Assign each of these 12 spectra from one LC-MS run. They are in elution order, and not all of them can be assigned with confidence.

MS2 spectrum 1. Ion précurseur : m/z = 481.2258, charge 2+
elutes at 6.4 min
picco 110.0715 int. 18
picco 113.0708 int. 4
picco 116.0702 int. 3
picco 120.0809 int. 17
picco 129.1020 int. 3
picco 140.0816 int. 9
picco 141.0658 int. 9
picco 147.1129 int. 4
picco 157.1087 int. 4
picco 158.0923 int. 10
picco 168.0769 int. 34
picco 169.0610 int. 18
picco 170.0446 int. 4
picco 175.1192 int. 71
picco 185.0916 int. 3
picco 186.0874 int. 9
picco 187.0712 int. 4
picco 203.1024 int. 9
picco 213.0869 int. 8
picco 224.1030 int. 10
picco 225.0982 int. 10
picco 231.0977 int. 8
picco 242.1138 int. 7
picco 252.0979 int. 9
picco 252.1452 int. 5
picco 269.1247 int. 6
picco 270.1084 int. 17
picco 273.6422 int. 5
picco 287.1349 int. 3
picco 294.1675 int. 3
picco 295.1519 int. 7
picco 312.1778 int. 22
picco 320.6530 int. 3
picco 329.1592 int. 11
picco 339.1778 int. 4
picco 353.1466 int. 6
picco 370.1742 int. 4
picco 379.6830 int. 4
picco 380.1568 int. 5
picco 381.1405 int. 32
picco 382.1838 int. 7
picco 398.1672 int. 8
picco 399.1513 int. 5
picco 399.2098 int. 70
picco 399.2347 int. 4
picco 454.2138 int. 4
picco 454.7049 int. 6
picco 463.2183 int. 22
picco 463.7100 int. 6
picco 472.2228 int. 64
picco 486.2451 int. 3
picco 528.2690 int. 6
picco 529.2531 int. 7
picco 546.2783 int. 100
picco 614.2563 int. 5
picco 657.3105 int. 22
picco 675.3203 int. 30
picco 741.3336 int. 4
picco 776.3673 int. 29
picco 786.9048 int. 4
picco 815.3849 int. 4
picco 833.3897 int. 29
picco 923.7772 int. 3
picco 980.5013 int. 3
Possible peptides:
#1 QGTEFSHR, confident
Calculated monoisotopic mass: 960.4413 Da; Precursor mass error: -4.5 ppm; Matched intensity: 78%
Annotated peaks: imm(H) = 110.07; imm(F) = 120.08; y1-H2O = 157.11; a2 = 158.09; b2-H2O = 168.08; b2-NH3 = 169.06; y1 = 175.12; b2 = 186.09; TE-CO internal = 203.10; TE-H2O internal = 213.09; SH internal = 225.10; TE internal = 231.10; b3-H2O = 269.12; b3-NH3 = 270.11; y4++ = 273.64; b3 = 287.13; y2-H2O = 294.17; y2-NH3 = 295.15; y2 = 312.18; y5-H2O++ = 329.16; y6-H2O++ = 379.68; y3-NH3 = 382.18; b4-H2O = 398.17; b4-NH3 = 399.15; y3 = 399.21; parent-H2O++ = 472.22; y4-H2O = 528.27; y4-NH3 = 529.25; y4 = 546.28; y5-H2O = 657.31; y5 = 675.32; y6 = 776.37; y7-H2O = 815.38; y7 = 833.39

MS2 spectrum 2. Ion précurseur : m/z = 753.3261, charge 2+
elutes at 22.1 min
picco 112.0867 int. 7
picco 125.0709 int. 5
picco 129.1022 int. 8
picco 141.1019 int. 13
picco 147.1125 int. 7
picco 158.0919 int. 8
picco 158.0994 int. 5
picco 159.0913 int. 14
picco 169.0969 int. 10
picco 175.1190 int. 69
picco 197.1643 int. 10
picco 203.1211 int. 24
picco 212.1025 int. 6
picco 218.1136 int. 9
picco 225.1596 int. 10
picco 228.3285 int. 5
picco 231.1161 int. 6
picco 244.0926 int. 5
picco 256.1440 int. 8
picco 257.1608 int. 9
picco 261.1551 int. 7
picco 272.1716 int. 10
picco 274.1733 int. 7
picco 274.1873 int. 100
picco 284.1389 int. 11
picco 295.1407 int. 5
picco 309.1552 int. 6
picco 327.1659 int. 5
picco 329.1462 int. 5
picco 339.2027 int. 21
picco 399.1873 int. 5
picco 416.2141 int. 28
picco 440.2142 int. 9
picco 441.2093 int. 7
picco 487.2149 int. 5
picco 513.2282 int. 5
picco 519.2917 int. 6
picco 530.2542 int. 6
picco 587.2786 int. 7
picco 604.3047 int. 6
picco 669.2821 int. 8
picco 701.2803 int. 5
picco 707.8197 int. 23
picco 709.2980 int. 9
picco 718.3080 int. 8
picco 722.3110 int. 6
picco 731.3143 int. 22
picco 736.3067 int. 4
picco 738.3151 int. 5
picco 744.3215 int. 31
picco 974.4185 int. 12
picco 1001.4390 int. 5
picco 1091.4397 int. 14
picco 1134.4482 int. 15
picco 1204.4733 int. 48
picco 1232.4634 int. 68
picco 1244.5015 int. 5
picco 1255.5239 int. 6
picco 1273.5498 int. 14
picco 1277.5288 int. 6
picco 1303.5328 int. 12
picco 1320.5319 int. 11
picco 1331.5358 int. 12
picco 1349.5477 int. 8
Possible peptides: unassigned

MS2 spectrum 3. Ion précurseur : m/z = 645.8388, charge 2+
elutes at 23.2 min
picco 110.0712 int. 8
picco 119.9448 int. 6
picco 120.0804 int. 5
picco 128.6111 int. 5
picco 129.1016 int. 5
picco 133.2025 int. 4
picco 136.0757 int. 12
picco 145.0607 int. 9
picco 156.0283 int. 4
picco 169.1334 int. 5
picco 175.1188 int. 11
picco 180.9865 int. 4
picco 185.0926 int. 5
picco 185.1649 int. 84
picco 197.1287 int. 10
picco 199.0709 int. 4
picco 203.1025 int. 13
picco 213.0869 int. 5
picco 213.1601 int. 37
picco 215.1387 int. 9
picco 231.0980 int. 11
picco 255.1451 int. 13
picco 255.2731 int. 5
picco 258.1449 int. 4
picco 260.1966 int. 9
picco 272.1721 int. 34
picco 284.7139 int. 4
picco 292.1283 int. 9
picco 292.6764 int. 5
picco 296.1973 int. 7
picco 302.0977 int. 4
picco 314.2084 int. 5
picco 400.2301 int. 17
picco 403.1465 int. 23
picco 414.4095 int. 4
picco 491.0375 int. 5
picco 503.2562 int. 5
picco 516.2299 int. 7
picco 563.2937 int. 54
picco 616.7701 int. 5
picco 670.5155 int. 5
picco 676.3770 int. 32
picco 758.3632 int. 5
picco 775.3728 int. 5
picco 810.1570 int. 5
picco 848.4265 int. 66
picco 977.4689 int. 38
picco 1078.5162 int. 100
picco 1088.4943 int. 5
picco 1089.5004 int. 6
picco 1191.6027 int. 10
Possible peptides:
#1 VLTED[+57.0215]IYQPR, likely
Annotated peaks: imm(Y) = 136.08; y1 = 175.12; a2 = 185.16; LT-H2O internal = 197.13; TE-CO internal = 203.10; TE-H2O internal = 213.09; b2 = 213.16; LT internal = 215.14; TE internal = 231.10; y2-NH3 = 255.15; y2 = 272.17; YQ internal = 292.13; b3-H2O = 296.20; ED[+57.0215] internal = 302.10; b3 = 314.21; y3 = 400.23; TED[+57.0215] internal = 403.15; LTED[+57.0215] internal = 516.23; y4 = 563.29; y5 = 676.38; y6 = 848.43; y7 = 977.47; y8 = 1078.52; y9 = 1191.60

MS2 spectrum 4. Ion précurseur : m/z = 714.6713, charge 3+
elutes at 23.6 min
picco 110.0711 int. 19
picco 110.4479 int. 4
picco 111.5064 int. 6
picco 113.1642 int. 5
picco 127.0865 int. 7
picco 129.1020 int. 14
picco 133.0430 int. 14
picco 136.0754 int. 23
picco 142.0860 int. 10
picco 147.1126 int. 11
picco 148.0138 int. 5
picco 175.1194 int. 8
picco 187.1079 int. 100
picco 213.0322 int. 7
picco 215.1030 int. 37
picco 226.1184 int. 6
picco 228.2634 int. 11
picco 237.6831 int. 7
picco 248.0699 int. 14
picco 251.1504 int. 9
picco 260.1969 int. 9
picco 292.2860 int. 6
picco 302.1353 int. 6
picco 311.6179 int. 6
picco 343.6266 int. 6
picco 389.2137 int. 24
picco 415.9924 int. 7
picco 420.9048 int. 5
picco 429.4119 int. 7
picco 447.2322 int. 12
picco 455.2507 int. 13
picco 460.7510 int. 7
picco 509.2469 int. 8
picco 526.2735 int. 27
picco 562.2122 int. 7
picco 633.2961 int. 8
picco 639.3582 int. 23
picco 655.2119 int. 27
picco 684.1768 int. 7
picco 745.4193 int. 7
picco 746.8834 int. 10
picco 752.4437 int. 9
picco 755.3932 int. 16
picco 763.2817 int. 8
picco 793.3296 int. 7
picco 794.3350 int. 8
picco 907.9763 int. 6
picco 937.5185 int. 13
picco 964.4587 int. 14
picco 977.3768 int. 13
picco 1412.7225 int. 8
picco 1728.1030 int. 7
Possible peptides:
#1 DVSC[+57.0215]GNPPQVENAIIHNQK with a sodium ion in place of a proton (+21.982 Da); the site is not settled, probable
Annotated peaks: imm(H) = 110.07; y1-H2O = 129.10; imm(C(cam)) = 133.04; y1 = 147.11; a2 = 187.11; b2 = 215.10; PQ internal = 226.12; SC[+57.0215] internal = 248.07; IH internal = 251.15; b3 = 302.14; y3 = 389.21; y8-NH3++ = 460.75; y4-NH3 = 509.25; y4 = 526.27; y5 = 639.36; y13-NH3++ = 746.88; y6 = 752.44; y13++ = 755.39; y8 = 937.52; y17++ = 964.46; y12 = 1412.72

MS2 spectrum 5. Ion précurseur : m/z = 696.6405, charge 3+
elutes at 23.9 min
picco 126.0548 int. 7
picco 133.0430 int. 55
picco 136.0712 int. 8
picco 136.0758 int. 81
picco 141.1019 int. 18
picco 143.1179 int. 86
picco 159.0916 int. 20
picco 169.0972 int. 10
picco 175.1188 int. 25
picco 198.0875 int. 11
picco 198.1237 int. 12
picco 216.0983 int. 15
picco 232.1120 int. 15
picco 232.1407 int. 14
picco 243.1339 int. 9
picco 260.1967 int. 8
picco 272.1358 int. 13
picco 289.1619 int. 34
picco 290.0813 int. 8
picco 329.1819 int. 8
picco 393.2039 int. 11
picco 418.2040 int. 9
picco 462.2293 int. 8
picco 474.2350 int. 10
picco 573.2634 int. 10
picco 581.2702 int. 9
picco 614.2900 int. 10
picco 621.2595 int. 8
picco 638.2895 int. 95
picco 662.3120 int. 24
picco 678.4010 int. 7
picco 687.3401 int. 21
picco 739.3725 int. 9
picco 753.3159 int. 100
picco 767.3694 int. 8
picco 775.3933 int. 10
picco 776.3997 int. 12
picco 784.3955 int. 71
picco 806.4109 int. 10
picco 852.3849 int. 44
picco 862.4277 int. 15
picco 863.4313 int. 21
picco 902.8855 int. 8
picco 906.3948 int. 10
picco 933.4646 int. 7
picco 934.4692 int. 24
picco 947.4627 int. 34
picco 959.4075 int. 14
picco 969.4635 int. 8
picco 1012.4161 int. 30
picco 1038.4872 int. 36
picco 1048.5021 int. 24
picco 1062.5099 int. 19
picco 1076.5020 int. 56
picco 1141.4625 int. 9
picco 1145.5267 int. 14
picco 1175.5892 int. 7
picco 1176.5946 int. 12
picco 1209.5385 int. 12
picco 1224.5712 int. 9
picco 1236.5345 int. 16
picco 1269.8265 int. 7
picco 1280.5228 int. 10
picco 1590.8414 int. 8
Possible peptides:
#1 [+57.0215]-LNDRLDYEC[+57.0215]VDGYENR, probable
Calculated monoisotopic mass: 2086.9014 Da; Precursor mass error: -0.8 ppm; Matched intensity: 62%
Annotated peaks: imm(C(cam)) = 133.04; imm(Y) = 136.08; a1 = 143.12; y1 = 175.12; y2-NH3 = 272.14; y2 = 289.16; EC[+57.0215] internal = 290.08; y3 = 418.20; b7++ = 474.24; y4 = 581.27; y5-NH3 = 621.26; y5 = 638.29; y6 = 753.32; b6-NH3 = 767.37; b6 = 784.40; y7 = 852.38; b7 = 947.46; y15++ = 959.41; y8 = 1012.42; a8 = 1048.50; b8 = 1076.50; y9 = 1141.46; b9 = 1236.53

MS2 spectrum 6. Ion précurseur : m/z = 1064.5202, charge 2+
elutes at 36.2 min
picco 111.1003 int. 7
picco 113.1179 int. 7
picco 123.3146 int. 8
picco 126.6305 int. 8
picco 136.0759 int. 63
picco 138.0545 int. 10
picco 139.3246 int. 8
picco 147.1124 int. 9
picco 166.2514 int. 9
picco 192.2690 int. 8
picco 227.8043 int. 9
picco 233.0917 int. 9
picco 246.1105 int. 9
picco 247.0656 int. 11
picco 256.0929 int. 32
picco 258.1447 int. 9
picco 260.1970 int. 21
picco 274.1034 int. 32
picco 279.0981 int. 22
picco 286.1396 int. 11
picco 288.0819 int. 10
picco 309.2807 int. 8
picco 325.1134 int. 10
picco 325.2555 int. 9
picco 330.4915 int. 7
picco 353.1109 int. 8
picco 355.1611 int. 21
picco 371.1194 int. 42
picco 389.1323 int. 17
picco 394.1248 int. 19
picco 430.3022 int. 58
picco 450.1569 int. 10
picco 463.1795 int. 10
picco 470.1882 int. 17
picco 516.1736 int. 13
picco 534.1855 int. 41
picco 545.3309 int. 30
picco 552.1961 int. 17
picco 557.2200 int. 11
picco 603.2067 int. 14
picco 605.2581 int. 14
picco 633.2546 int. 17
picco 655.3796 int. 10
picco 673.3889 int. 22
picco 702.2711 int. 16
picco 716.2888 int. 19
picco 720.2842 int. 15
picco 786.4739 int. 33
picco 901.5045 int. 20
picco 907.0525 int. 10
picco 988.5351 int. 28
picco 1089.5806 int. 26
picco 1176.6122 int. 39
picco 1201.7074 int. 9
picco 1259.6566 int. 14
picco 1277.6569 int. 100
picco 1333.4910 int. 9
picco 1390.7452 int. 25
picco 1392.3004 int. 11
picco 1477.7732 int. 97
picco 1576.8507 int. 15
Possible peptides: no confident match

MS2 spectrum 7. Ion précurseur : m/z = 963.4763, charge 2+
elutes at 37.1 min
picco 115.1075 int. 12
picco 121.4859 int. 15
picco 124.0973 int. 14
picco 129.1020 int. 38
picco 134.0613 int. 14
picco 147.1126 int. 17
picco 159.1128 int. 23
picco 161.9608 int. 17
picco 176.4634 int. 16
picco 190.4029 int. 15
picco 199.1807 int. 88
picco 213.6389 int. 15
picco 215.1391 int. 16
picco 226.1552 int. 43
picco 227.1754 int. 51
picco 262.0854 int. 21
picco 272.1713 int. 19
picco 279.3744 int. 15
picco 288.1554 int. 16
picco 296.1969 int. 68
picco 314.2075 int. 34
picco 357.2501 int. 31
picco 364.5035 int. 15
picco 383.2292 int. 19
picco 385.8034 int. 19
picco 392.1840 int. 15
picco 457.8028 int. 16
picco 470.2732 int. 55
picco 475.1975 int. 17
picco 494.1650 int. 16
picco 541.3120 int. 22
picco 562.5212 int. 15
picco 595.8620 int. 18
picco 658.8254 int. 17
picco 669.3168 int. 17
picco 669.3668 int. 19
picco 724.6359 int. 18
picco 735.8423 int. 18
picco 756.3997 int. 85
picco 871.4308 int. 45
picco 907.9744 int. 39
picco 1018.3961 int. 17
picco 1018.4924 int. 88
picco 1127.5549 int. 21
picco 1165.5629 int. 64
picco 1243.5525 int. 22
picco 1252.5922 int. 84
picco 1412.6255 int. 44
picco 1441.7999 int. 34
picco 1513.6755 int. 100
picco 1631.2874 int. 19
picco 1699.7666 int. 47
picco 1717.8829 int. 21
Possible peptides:
#1 IISVTC[+57.0215]SFFN[+0.9840]SQAPTPR, confident
Calculated monoisotopic mass: 1924.9353 Da; Precursor mass error: +1.4 ppm; Matched intensity: 58%
Annotated peaks: a2 = 199.18; b2 = 227.18; TC[+57.0215] internal = 262.09; y2 = 272.17; SVT internal = 288.16; b3-H2O = 296.20; b3 = 314.21; y4 = 470.27; y5 = 541.31; y6 = 669.37; y7 = 756.40; y8 = 871.43; y9 = 1018.49; y10 = 1165.56; y11 = 1252.59; y12 = 1412.63; y13 = 1513.68; y15 = 1699.77

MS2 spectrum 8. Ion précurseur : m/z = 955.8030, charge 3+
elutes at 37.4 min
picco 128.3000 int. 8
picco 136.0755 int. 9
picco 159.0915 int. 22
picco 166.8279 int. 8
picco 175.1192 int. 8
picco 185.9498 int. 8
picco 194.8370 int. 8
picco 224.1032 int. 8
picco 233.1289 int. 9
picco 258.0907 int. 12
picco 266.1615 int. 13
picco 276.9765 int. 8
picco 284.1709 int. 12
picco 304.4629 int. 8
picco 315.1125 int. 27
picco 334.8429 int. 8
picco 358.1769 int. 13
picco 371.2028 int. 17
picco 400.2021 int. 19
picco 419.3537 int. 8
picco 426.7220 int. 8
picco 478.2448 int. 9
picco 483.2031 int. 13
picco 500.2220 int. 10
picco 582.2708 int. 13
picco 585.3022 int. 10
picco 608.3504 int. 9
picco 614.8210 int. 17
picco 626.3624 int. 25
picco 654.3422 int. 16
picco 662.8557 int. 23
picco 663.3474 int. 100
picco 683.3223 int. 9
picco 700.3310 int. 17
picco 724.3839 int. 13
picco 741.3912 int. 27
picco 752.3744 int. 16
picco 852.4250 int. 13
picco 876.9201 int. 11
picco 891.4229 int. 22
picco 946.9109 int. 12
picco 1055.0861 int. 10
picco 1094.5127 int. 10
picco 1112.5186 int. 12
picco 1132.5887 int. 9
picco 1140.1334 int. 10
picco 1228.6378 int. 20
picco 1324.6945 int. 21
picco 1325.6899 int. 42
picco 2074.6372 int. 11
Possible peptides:
#1 WSSPPQC[+57.0215]VGLPC[+57.0215]GLPPYVQN[+0.9840]GVVSHK as its M+1 isotope, probable
Calculated monoisotopic mass: 2863.3786 Da; Matched intensity: 63%
Annotated peaks: imm(Y) = 136.08; imm(W) = 159.09; PC[+57.0215] internal = 258.09; y2-H2O = 266.16; y2 = 284.17; PC[+57.0215]G internal = 315.11; PPY internal = 358.18; y3 = 371.20; y8-NH3++ = 426.72; PPQC[+57.0215] internal = 483.20; PPQC[+57.0215]V internal = 582.27; PPYVQ internal = 585.30; y6-H2O = 608.35; y11++ = 614.82; y6 = 626.36; y12-H2O++ = 654.34; y12++ = 663.35; b6 = 683.32; PPYVQN[+0.9840] internal = 700.33; y7 = 741.39; y8-NH3 = 852.43; b10-H2O = 1094.51; b10 = 1112.52; y11 = 1228.64; y12 = 1325.69

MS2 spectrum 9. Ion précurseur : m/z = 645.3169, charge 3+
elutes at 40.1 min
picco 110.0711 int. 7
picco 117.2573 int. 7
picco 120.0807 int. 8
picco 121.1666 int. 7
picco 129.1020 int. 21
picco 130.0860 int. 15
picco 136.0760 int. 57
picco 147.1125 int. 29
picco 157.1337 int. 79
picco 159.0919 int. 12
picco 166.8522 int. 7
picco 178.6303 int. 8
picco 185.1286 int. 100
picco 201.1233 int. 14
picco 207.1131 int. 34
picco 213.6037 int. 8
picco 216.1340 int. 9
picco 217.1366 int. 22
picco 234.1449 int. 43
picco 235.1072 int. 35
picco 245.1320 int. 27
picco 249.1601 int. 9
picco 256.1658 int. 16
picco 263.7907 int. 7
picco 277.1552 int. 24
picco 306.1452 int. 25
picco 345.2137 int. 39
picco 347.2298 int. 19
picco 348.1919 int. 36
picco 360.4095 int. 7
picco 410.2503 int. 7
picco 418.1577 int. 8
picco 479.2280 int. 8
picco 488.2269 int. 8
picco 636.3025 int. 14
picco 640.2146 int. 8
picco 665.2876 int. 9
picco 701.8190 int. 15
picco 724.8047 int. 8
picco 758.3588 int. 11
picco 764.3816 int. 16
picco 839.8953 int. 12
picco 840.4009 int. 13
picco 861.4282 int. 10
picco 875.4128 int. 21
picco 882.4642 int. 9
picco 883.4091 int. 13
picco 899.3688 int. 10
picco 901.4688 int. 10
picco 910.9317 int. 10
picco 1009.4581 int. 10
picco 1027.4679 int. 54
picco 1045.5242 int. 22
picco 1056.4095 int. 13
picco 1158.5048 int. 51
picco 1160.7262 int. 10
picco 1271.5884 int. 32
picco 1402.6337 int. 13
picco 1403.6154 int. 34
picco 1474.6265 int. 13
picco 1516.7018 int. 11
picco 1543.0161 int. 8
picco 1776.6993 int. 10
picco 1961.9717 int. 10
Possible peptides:
#1 LAAYLMLMGSPSQSDISK with a sodium ion in place of a proton (+21.982 Da); the site is not settled, probable
Annotated peaks: y1-H2O = 129.10; y1-NH3 = 130.09; imm(Y) = 136.08; y1 = 147.11; a2 = 157.13; b2 = 185.13; IS internal = 201.12; AY-CO internal = 207.11; y2-H2O = 216.13; LM-CO internal = 217.14; y2 = 234.14; AY internal = 235.11; LM internal = 245.13; YL-CO internal = 249.16; b3 = 256.17; YL internal = 277.16; AAY internal = 306.15; y3 = 347.23; AYL internal = 348.19; y12++ = 636.30; y13++ = 701.82; y14++ = 758.36; y15++ = 839.90; y15++ isotope = 840.40; y16++ = 875.41; y8 = 883.41; y17++ = 910.93; y10-H2O = 1009.46; y10 = 1027.47; y11 = 1158.50; y12 = 1271.59; y13 = 1402.63

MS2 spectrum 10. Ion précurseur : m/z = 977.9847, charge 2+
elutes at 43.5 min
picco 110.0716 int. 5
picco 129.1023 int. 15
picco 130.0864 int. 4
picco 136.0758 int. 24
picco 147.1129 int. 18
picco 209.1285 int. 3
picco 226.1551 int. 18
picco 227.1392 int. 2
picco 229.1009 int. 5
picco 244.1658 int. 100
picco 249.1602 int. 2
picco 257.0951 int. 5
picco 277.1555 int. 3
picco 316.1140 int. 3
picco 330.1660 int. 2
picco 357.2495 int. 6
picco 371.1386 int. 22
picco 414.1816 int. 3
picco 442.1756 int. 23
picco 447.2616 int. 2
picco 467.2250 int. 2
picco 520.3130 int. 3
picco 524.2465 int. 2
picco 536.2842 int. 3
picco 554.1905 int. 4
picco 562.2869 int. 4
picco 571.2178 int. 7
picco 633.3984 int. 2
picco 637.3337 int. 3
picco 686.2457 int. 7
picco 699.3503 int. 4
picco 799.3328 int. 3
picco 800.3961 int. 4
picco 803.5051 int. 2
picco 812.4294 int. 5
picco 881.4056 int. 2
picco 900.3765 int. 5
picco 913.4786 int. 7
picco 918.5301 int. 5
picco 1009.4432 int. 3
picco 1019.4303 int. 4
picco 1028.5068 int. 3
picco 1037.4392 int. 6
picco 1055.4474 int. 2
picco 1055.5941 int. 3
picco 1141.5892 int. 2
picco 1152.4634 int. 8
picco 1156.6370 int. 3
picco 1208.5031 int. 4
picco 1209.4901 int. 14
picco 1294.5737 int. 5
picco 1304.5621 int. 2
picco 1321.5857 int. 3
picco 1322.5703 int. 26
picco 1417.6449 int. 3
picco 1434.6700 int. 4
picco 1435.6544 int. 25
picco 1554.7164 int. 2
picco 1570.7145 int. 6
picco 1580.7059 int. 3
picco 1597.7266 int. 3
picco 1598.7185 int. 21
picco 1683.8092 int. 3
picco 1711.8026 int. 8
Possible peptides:
#1 FLDGNELTLADC[+57.0215]NLLPK + a sodium ion in place of a proton (+21.982 Da) (site open), possible
Annotated peaks: y1-H2O = 129.10; y1-NH3 = 130.09; y1 = 147.11; y2-H2O = 226.16; y2-NH3 = 227.14; y2 = 244.17; y3 = 357.25; a14 = 1570.71; b14-H2O = 1580.71; b14 = 1598.72; a15 = 1683.81; b15 = 1711.80

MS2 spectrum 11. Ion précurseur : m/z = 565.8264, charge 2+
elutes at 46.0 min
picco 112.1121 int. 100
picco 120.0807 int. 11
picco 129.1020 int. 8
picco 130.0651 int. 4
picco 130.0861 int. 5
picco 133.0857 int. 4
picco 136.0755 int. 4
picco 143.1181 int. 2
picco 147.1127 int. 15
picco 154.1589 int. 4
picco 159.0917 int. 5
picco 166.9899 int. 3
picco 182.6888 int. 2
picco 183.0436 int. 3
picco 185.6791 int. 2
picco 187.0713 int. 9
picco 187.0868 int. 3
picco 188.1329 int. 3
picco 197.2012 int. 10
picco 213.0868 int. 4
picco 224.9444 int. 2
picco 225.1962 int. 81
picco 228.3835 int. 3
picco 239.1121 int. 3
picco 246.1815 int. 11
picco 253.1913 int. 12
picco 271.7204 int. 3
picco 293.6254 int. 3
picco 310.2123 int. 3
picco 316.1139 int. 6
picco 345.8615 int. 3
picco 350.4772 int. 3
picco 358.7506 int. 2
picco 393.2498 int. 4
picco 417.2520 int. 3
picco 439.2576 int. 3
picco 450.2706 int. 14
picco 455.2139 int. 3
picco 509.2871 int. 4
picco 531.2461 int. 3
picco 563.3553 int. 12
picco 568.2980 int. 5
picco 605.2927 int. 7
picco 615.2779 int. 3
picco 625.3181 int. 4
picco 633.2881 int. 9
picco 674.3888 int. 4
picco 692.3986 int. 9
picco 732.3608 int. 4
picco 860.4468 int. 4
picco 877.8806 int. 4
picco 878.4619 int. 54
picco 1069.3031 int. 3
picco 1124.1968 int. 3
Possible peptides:
#1 [+26.0157]-ILGEELGFVK, likely
Annotated peaks: a1 = 112.11; imm(F) = 120.08; y1-H2O = 129.10; y1-NH3 = 130.09; y1 = 147.11; GE internal = 187.07; a2 = 225.20; y2 = 246.18; b2 = 253.19; b3 = 310.21; GEE internal = 316.11; y3 = 393.25; LGFV internal = 417.25; b4 = 439.26; y4 = 450.27; y5 = 563.36; b5 = 568.30; y6-H2O = 674.39; y6 = 692.40; y8-H2O = 860.45; y8 = 878.46

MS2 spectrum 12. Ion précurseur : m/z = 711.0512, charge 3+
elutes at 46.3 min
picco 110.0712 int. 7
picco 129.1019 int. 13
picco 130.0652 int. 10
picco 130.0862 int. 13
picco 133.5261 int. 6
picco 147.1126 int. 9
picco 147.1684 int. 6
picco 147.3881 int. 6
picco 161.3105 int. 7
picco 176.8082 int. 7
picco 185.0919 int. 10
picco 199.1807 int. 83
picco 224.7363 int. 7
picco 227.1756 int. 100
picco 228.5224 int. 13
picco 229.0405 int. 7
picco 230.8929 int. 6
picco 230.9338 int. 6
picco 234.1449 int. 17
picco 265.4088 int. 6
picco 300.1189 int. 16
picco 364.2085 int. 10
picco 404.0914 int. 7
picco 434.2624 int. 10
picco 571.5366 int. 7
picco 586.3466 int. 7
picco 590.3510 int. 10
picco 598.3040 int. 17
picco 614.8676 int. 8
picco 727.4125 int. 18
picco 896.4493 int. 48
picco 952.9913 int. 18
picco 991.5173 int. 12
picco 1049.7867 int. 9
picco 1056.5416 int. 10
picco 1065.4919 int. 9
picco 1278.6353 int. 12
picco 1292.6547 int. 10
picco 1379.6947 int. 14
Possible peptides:
#1 LLLPDSLTTWEIHGVSLSK with a sodium ion in place of a proton (+21.982 Da); the site is not settled, probable
Annotated peaks: imm(H) = 110.07; y1-H2O = 129.10; y1-NH3 = 130.09; y1 = 147.11; a2 = 199.18; b2 = 227.18; y2 = 234.14; PDS internal = 300.12; y7++ = 364.21; y4 = 434.26; y6 = 590.35; y7 = 727.41; y16++ = 896.45; y17++ = 952.99; y9 = 991.52; y11 = 1278.64; y12 = 1379.69

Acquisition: The digest was prepared with trypsin. Spectra were acquired on Q Exactive.